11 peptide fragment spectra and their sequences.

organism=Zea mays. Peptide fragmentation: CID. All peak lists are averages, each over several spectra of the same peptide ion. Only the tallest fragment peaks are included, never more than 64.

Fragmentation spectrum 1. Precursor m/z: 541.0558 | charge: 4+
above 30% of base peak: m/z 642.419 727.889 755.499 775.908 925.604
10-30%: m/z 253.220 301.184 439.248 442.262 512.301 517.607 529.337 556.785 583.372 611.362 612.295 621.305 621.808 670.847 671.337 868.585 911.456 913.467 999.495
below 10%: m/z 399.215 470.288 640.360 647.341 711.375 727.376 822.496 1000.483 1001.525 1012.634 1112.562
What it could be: {"ILLN(deam)GVPLVEISHQYLHSK": "99%"}
Mods: deamidation on N4 | Theoretical neutral mass: 2160.1943 Da | Intensity explained: 43% | Bonds covered: 9 of 18
Peak identities:
y13++: 775.91
b6: 611.36
y9++: 556.79
y16++: 911.46
y11++: 670.85
int(PLVE): 439.25
y13+++: 517.61
y11++ iso1: 671.34
b5: 512.30
y10-H2O++: 612.30
y10++: 621.31
a6: 583.37
y8: 999.50
int(LLN(deam)G): 399.22
y5: 647.34
y9: 1112.56
y12++: 727.38
y8 iso1: 1000.48

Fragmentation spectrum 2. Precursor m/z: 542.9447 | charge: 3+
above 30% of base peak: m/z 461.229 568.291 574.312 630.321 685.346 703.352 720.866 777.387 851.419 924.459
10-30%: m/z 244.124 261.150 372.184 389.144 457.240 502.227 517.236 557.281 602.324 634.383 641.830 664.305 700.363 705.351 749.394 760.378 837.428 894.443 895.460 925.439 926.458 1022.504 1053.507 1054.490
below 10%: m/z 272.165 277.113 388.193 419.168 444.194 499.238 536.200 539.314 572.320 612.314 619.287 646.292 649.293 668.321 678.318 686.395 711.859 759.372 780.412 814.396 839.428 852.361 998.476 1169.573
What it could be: {"KC(cam)VELFFEIAENK": "99%"}
Mods: carbamidomethylation on C2 | Theoretical neutral mass: 1625.8123 Da | Intensity explained: 63% | Bonds covered: 8 of 12
Peak identities:
y6: 703.35
b5: 630.32
b6: 777.39
y5: 574.31
y4: 461.23
y6-H2O: 685.35
b7: 924.46
b4: 517.24
b8: 1053.51
int(C(cam)VEL): 502.23
y2: 261.15
a5: 602.32
a6: 749.39
b6-NH3: 760.38
int(C(cam)VE): 389.14
y2-NH3: 244.12
y3-H2O: 372.18
y5-NH3: 557.28
y8++: 499.24
b3: 388.19
b6-H2O: 759.37
b5-H2O: 612.31
int(FE): 277.11
y4-NH3: 444.19

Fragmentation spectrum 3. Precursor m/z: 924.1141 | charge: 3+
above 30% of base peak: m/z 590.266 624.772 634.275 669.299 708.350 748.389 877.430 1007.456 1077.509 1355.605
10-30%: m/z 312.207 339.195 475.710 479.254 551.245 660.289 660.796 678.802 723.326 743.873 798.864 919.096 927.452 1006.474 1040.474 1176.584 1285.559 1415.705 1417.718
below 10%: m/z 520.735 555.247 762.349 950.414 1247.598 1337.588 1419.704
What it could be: {"HAAAEAATSSAASASAPAAVAEEPEYLAR": "90%"}
Mods: none | Theoretical neutral mass: 2769.3206 Da | Intensity explained: 69% | Bonds covered: 10 of 28
Peak identities:
y13++: 708.35
y6: 748.39
b16-H2O++: 669.30
b14-H2O++: 590.27
y7: 877.43
y9: 1077.51
b16: 1355.61
b8: 723.33
y8: 1006.47
b11-H2O++: 475.71
int(PAAV): 339.20
y13: 1415.71
y14++: 743.87
b6: 551.25
y10: 1176.58
b18++: 762.35
b16-H2O: 1337.59
b11-H2O: 950.41
y11: 1247.60

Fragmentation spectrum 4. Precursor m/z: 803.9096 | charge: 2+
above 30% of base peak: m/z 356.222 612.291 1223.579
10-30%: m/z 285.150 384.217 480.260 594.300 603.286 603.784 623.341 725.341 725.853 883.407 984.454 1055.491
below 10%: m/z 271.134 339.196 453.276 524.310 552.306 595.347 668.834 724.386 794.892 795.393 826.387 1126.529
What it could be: {"GVGGLPAATGTMNPAHR": "99%"}
Mods: none | Theoretical neutral mass: 1605.8046 Da | Intensity explained: 96% | Bonds covered: 11 of 16
Peak identities:
y12++: 612.29
y12: 1223.58
a5: 356.22
y8: 883.41
y9: 984.45
y10: 1055.49
b5: 384.22
y4: 480.26
y15++: 725.85
b8: 623.34
y5: 594.30
y12-NH3++: 603.78
y12-H2O++: 603.29
y6: 725.34
y11: 1126.53
b4: 271.13
y13++: 668.83
y7: 826.39
precursor-NH3++: 795.39
b7: 552.31
precursor-H2O++: 794.89
b9: 724.39
int(GLPA): 339.20
a7: 524.31
a8: 595.35

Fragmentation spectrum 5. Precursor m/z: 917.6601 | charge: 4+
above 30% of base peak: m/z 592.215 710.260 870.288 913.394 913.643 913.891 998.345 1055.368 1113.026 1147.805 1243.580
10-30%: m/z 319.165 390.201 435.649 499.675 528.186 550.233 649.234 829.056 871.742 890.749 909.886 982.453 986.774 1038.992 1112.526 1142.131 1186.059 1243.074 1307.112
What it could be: {"IIMDDADVDHAVELAHFALFFNQGQC(cam)C(cam)C(cam)AGSR": "90%"}
Mods: carbamidomethylation on C26, carbamidomethylation on C27 and carbamidomethylation on C28 | Theoretical neutral mass: 3666.6112 Da | Intensity explained: 96% | Bonds covered: 13 of 31
Peak identities:
y7: 870.29
precursor-NH3++++ iso1: 913.64
precursor-NH3++++ iso2: 913.89
y9: 1055.37
y6: 710.26
y30+++: 1147.81
precursor-NH3++++: 913.39
y10++: 592.22
b20++ iso1: 1113.03
b22++ iso1: 1243.58
y8: 998.35
y9++: 528.19
y5: 550.23
y3: 319.17
y11++: 649.23
b21++: 1186.06
b23+++: 871.74
b20++: 1112.53
b23++: 1307.11
y4: 390.20
b19++: 1038.99
y8++: 499.68
b22++: 1243.07
y7++: 435.65
b18++: 982.45
b22+++: 829.06
b26+++: 986.77
b24+++: 890.75

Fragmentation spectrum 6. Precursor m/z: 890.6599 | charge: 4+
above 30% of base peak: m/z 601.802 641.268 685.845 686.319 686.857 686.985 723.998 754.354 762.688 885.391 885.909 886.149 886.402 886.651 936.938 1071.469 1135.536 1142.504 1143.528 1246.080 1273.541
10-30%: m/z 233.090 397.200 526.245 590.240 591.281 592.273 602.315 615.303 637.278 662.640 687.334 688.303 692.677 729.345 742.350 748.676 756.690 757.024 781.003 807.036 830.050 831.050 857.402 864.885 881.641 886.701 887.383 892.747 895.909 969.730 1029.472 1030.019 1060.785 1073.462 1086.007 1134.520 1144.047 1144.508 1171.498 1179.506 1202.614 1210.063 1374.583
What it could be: {"IHDLIGTHTDVPAPDMGTN(deam)AQTMAWMLDEYSK": "85%", "IHDLIGTHTDVPAPDMGTNAQ(deam)TMAWMLDEYSK": "5%"}
The site of the modification is ambiguous.
Mods: deamidation on N19 | Theoretical neutral mass: 3558.6105 Da | Intensity explained: 49% | Bonds covered: 14 of 31
Peak identities, taking the likeliest candidate:
precursor-NH3++++ iso1: 886.65
precursor-NH3++++: 886.40
y5: 641.27
y8: 1071.47
y6: 754.35
precursor-H2O++++: 886.15
y9: 1142.50
y7: 885.39
b17++: 885.91
b13++: 685.85
b11++: 601.80
b22-NH3++: 1135.54
y10: 1273.54
y21++: 1179.51
y3: 397.20
b16++: 857.40
b20++: 1029.47
y11: 1374.58
y4: 526.25
b11: 1202.61
y10++: 637.28
b22++: 1144.05
b21+++: 729.35
int(TM): 233.09

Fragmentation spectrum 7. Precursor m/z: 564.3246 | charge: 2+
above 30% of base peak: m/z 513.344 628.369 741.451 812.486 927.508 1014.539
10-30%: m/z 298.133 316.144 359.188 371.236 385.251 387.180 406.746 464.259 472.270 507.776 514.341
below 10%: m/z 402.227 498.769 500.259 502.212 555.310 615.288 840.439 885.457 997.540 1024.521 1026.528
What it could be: {"ISDAIDKPLR": "99%"}
Mods: none | Theoretical neutral mass: 1126.6346 Da | Intensity explained: 93% | Bonds covered: 8 of 9
Peak identities:
y5: 628.37
y8: 927.51
y9: 1014.54
y4: 513.34
y6: 741.45
y7: 812.49
y9++: 507.78
y3: 385.25
b3: 316.14
y7++: 406.75
b4: 387.18
y4 iso1: 514.34
y8++: 464.26
b3-H2O: 298.13
a5: 472.27
a4: 359.19
y9-H2O++: 498.77
precursor-H2O++: 555.31
b6: 615.29
b5: 500.26
b8: 840.44

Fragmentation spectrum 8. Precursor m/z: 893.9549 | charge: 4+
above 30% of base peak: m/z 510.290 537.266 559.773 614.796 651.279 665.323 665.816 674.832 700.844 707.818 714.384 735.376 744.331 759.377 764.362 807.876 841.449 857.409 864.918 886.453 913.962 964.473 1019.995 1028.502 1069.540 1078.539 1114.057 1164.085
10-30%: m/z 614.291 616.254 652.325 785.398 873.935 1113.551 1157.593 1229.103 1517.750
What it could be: {"IPFAGQVQNYQTAVQTLVSILGDQDTASDHLSR": "90%"}
Mods: none | Theoretical neutral mass: 3571.7907 Da | Intensity explained: 48% | Bonds covered: 11 of 32
Peak identities:
y16++: 857.41
y18++: 964.47
y15++: 807.88
y22++: 1164.09
y17++: 913.96
y13++: 707.82
y12++: 651.28
b8: 841.45
y21++ iso1: 1114.06
y19++: 1028.50
y14++: 764.36
y19-NH3++: 1020.00
y21++: 1113.55
b14: 1517.75

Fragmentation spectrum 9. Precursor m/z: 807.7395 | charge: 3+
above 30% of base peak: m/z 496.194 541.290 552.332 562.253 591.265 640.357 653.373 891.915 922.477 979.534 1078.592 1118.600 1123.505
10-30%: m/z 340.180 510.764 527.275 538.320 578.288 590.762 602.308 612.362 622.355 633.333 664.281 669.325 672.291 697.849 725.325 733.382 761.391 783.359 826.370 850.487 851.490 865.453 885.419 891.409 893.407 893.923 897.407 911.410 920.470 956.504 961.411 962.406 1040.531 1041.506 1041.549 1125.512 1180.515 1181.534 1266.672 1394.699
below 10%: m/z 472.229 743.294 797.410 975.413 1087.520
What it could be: {"LGAELGVPIEVYGPEATM(ox)TGIC(cam)K": "99%"}
Mods: oxidation on M18 and carbamidomethylation on C22 | Theoretical neutral mass: 2420.1967 Da | Intensity explained: 43% | Bonds covered: 11 of 22
Peak identities:
b7: 640.36
y10++: 562.25
y10: 1123.51
b10: 979.53
b11: 1078.59
b6: 541.29
y12++: 672.29
int(PIE): 340.18
y5: 578.29
y8: 897.41
y16++: 891.41
y11: 1180.52
y11++: 590.76
y7: 826.37
int(PIEVY): 602.31
a7: 612.36
y11 iso1: 1181.53
b7-H2O: 622.36
b9: 850.49
y6: 725.33

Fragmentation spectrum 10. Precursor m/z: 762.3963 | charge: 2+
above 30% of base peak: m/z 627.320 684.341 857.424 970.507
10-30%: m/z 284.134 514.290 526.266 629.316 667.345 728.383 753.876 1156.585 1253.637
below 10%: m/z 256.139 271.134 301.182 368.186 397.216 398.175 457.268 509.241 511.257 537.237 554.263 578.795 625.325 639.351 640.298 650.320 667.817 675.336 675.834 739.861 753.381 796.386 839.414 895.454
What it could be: {"GVNPWIEVDGGVGPK": "99%"}
Mods: none | Theoretical neutral mass: 1522.7780 Da | Intensity explained: 97% | Bonds covered: 10 of 14
Peak identities:
y12++: 627.32
y9: 857.42
y10: 970.51
y13++: 684.34
y8: 728.38
y7: 629.32
y12: 1253.64
b6: 667.35
precursor-NH3++: 753.88
a5: 526.27
y11: 1156.59
y6: 514.29
int(PW): 284.13
b3: 271.13
precursor-H2O++: 753.38
b5: 554.26
int(NPW): 398.18
b6-NH3: 650.32
int(PWI): 397.22
b4: 368.19
y13-NH3++: 675.83
b5-NH3: 537.24
b7: 796.39
y13-H2O++: 675.34
y11++: 578.80
y3: 301.18
y9-H2O: 839.41
a6: 639.35
int(NPWI): 511.26
int(PW-CO): 256.14
b8: 895.45
int(PWIEV): 625.33
y5: 457.27

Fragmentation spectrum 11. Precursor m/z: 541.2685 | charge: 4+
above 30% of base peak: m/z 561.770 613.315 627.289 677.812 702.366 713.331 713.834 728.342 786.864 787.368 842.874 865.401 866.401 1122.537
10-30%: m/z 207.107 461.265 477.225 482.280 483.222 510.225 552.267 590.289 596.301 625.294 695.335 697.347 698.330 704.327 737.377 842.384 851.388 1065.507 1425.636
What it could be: {"ILAYEFATMGSLHDMLHGR": "99%"}
Mods: none | Theoretical neutral mass: 2161.0449 Da | Intensity explained: 78% | Bonds covered: 11 of 18
Peak identities:
y6: 728.34
y10++: 561.77
y11++: 627.29
y12++: 677.81
y14++ iso1: 787.37
y5: 613.32
y13++ iso1: 713.83
y7 iso1: 866.40
y7: 865.40
y13++: 713.33
y14++: 786.86
y15-NH3++: 842.87
y10: 1122.54
y15-H2O++: 842.38
b6: 737.38
y13-H2O++: 704.33
y15++: 851.39
y4: 482.28
int(LAYE): 477.23
y9: 1065.51
b4: 461.27